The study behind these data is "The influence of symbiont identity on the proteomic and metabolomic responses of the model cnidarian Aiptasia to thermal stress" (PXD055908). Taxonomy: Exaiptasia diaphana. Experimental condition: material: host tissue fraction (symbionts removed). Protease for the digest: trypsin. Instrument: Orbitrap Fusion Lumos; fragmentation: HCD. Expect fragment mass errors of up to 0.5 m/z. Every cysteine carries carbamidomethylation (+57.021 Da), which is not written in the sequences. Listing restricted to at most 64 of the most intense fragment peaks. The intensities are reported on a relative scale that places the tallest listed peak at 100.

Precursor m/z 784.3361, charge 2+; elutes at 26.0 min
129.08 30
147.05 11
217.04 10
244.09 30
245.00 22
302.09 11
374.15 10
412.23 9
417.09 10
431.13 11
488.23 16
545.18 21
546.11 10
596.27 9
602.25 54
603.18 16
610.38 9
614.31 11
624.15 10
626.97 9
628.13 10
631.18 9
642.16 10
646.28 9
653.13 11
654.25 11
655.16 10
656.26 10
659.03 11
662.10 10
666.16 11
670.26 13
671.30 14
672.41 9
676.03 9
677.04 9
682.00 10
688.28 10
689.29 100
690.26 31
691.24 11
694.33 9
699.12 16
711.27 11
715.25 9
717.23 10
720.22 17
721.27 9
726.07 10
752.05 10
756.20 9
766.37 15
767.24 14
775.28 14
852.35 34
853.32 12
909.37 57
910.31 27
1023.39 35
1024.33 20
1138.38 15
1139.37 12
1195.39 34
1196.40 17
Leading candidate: GADEGDNGYSGGGGGGLK
Estimated probability: 0.99
Other contenders: none
Modified residues: none
Formula: C62H94N20O28
Precursor mass error: +1.9 ppm
Explained intensity: 65%
Protein: Uncharacterized protein (A0A913X2H0)
Measured neutral mass: 1566.658 Da
Peak identities: 147.05 is y1, 374.15 is y4, 431.13 is y5, 488.23 is y6, 602.25 is y8, 689.29 is y9, 852.35 is y10, 909.37 is y11, 1023.39 is y12, 1138.38 is y13, 1195.39 is y14, 720.22 is y16^2, 129.08 is b2, 244.09 is b3, 659.03 is b7, 671.30 is y9-H2O, 642.16 is b7-NH3, 699.12 is b8-NH3, 631.18 is a7, 688.28 is a8, 545.18 is y7 or b6, 775.28 is precursor-H2O^2, 603.18 is y8 13C, 690.26 is y9 13C, 853.32 is y10 13C, 910.31 is y11 13C, 1024.33 is y12 13C, 1139.37 is y13 13C, 1196.40 is y14 13C